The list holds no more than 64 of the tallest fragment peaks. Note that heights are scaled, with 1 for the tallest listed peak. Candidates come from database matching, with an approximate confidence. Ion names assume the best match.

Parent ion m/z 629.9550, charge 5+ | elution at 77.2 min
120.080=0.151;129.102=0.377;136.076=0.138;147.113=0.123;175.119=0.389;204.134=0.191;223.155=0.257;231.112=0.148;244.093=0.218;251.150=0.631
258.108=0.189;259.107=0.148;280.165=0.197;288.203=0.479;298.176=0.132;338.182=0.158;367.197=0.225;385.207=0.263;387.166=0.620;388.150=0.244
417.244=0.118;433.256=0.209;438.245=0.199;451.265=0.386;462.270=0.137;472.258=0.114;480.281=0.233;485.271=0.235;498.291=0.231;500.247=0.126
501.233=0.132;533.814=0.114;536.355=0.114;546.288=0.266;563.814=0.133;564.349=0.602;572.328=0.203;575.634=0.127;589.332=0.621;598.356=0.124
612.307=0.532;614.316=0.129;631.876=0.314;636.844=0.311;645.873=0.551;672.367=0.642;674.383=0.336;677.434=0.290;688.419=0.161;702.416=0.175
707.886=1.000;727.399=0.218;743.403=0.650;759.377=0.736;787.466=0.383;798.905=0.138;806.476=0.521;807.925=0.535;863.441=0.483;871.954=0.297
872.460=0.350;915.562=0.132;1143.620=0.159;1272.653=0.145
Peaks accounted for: y1 (175.12), a2 (223.16), internal DQ (244.09), b2 (251.15), internal QE (258.11), y2 (288.20), b3 (338.18), y3 (417.24), b4-H2O (433.26), b4 (451.27), y12 3+ (472.26), internal KDQL (485.27), internal EKDQ (501.23), a5 (536.36), y4 (546.29), y9-NH3 2+ (563.81), b5 (564.35), y9 2+ (572.33), b10 2+ (589.33), y10 2+ (636.84), b11 2+ (645.87), y11 2+ (672.37), y5 (674.38), b6 (677.43), b12 2+ (702.42), y12 2+ (707.89), y13 2+ (743.40), y6 (787.47), b7 (806.48), y14 2+ (807.93), y15-NH3 2+ (863.44), y15 2+ (871.95), y15 2+ M+1 (872.46), y7 (915.56)
Candidate sequences:
  HLSIILEKDQLIQEAAAENNKLKEEIR: 0.99
Formula: C137H233N39O45; Calculated mass: 3144.7143 Da; Error: +7.7 ppm; Matched intensity: 64%; Cleavages seen: 22 of 26; From protein: Golgin subfamily B member 1 (GOLGB1, Q14789); Organism: Homo sapiens; Observed mass: 3144.739 Da; Stretches of unproven order: H1-L2, K8-Q10

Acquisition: The specimen is from Homo sapiens. Sample details: clinical group: histologically normal; time: fetal; material: liver; extract: basic reversed-phase peptide fractionation; method: basic reversed-phase fractionation, LTQ Orbitrap Elite; fraction: 33. Digestion protease: trypsin. Fragmented by HCD.